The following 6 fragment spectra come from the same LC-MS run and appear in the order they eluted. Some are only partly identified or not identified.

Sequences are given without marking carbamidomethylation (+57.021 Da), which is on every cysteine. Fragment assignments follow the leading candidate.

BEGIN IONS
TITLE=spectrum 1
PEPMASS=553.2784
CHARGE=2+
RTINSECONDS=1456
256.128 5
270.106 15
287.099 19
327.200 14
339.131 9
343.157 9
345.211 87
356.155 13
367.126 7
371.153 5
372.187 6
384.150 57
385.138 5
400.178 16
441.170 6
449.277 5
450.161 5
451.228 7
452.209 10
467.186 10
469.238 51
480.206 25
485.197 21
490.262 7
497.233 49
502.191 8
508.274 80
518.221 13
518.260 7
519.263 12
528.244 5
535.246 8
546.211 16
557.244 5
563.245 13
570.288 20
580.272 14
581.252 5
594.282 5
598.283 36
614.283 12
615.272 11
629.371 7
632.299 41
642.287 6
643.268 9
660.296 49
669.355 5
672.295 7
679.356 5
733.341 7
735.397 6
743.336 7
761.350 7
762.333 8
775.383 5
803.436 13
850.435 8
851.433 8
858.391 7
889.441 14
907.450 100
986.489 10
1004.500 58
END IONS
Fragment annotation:
y8+: 907.450
y3+: 345.211
y4+: 508.274
y9+: 1004.500
internal-PGDN: 384.150
internal-PGDNI: 497.233
internal-PGDNIY: 660.296
b6+: 598.283
b5+: 485.197
a6+: 570.288
internal-GDN: 287.099
internal-GDNI: 400.178
internal-PGD: 270.106
y3-H2O+: 327.200
b6-H2O+: 580.272
y8-H2O+: 889.441
y9-H2O+: 986.489
b5-H2O+: 467.186
y7+ M+1: 851.433
y7+: 850.435
b8+: 858.391
y4-H2O+: 490.262
b7+: 761.350
b7-H2O+: 743.336
y6+: 735.397
b6-NH3+: 581.252
b4+: 371.153
b3+: 256.128
Peptide: TPGDNIYPTK 0.99
Order not shown by the fragments: T9-K10

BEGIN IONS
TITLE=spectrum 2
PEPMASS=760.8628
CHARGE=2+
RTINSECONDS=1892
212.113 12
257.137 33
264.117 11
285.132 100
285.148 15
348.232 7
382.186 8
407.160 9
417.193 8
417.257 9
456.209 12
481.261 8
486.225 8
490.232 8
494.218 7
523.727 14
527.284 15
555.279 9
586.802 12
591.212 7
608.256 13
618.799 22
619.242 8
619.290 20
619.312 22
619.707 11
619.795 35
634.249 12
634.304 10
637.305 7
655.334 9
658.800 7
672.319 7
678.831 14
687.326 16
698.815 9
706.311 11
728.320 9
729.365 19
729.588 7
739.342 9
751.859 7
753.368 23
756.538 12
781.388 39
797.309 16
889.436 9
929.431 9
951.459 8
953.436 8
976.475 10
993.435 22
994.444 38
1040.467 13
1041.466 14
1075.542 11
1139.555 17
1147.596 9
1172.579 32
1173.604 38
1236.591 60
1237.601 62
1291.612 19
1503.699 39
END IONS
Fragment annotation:
b2+: 285.132
y12+ M+1: 1237.601
y12+: 1236.591
y7+: 781.388
a2+: 257.137
y12++: 618.799
y13++: 687.326
y10+ M+1: 1041.466
y10+: 1040.467
internal-PVSGD: 456.209
y12-CH4SO++: 586.802
y11-CH4SO+: 1075.542
y10-CH4SO+: 976.475
y9-CH4SO+: 889.436
internal-PVSGDV: 555.279
y9+: 953.436
b3+: 382.186
p-H2O++: 751.859
Peptide: FHPVSGDVM(ox)GAYPK 0.90
Order not shown by the fragments: G6-D7, V8-K14

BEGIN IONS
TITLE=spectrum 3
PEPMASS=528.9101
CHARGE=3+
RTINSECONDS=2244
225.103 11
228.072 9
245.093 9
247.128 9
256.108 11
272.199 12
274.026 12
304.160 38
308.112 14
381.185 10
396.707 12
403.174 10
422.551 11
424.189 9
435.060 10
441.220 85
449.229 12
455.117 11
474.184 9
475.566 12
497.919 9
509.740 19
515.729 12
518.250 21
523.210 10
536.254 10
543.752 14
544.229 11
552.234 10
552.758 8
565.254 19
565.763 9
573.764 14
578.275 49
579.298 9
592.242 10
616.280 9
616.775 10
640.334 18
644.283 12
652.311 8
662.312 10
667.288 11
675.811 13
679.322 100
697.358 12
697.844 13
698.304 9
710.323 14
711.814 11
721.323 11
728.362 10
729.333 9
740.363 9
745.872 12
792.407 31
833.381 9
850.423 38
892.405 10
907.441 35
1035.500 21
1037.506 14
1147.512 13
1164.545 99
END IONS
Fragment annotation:
y5+: 679.322
y9+: 1164.545
y3+: 441.220
y4+: 578.275
y2+: 304.160
y7+: 907.441
y6+: 792.407
y8++: 518.250
y8+: 1035.500
y8-NH3++: 509.740
y9-H2O++: 573.764
y11-H2O++: 710.323
y9-NH3+: 1147.512
y10++: 675.811
y6++: 396.707
y10-NH3++: 667.288
b3-H2O+: 403.174
y5-NH3+: 662.312
y3-NH3+: 424.189
Peptide: FSWEQDLTHHER 0.99
Order not shown by the fragments: F1-S2, E11-R12

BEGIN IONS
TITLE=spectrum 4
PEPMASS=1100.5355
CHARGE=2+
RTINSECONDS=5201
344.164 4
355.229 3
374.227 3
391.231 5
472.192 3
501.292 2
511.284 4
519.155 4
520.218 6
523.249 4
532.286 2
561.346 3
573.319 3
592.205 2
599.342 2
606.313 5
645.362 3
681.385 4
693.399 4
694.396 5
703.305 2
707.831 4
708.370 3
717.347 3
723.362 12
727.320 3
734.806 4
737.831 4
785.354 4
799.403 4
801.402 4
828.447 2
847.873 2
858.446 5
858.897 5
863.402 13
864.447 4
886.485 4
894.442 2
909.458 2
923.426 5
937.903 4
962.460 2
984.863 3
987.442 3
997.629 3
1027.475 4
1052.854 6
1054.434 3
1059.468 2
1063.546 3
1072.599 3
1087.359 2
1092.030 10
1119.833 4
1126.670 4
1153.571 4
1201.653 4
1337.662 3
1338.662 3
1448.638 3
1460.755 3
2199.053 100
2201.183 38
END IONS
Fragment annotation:
b7+: 863.402
y6+: 723.362
p-NH3++: 1092.030
y16++: 923.426
y10+: 1153.571
y4+: 523.249
y12+ M+1: 1338.662
y17++: 987.442
b3+: 355.229
y12+: 1337.662
y8+: 909.458
Peptide: LLQMM(ox)ETPSPFSVSLFNDK 0.60; LLQM(ox)METPSPFSVSLFNDK 0.30
Localization is not certain.

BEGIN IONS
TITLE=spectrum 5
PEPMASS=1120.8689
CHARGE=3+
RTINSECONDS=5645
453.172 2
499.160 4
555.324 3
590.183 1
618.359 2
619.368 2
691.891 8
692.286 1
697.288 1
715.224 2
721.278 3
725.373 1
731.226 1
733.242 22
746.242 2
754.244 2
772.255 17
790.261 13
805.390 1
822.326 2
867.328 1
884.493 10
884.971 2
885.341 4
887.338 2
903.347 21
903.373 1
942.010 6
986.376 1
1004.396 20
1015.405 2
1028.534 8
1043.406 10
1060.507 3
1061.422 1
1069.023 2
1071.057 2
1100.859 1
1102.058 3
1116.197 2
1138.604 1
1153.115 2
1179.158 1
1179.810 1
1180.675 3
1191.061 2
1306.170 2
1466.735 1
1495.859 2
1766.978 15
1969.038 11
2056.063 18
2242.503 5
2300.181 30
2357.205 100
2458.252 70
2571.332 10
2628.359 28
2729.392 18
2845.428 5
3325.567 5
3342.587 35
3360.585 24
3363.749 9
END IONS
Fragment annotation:
y22+: 2357.205
y23+: 2458.252
y21+: 2300.181
y25+: 2628.359
p+: 3360.585
b7+: 733.242
b9+: 903.347
b10+: 1004.396
y26+: 2729.392
y19+: 2056.063
b8-H2O+: 772.255
y16+: 1766.978
b8+: 790.261
y18+: 1969.038
b11-H2O+: 1043.406
y24+: 2571.332
y19++: 1028.534
y12++: 691.891
b5-H2O+: 499.160
b9-H2O+: 885.341
y10+: 1180.675
y9++: 555.324
y13+: 1495.859
y25-NH3++: 1306.170
y5+: 618.359
b10-H2O+: 986.376
b11+: 1061.422
Peptide: (pyro)-QACSSDTGLTGPFSSDPSSITTAQIHLPFNLK 0.90
Order not shown by the fragments: Q1-D6, P12-F13, S15-D16, P17-S19, Q24-L27, P28-K32

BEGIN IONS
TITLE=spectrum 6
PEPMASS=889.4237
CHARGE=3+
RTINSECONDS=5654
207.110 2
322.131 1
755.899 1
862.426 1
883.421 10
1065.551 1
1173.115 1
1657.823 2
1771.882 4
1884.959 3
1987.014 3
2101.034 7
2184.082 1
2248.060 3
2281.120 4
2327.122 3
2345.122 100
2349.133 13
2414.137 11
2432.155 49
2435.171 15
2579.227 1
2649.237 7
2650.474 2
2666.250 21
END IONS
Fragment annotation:
y19+: 2345.122
y20+: 2432.155
p+: 2666.250
y20-H2O+: 2414.137
p-H2O+++: 883.421
y17+: 2101.034
y19-CH4SO+: 2281.120
y14+: 1771.882
y19-H2O+: 2327.122
y15+: 1884.959
y18+: 2248.060
y13+: 1657.823
a2+: 207.110
y21+: 2579.227
y18-CH4SO+: 2184.082
Peptide: SFSPM(ox)DTLNFDRPFMIFITDQK 0.90
Order not shown by the fragments: D6-T7, F10-K22

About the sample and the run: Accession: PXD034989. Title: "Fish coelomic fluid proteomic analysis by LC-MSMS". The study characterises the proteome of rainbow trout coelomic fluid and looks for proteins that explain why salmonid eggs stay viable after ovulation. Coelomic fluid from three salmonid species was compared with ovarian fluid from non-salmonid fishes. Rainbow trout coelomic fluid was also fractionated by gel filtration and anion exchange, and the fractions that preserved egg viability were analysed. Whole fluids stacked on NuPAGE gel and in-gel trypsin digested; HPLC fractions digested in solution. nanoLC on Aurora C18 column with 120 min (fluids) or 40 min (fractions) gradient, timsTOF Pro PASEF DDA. Digestion enzyme: trypsin. Acquisition was done on timsTOF Pro.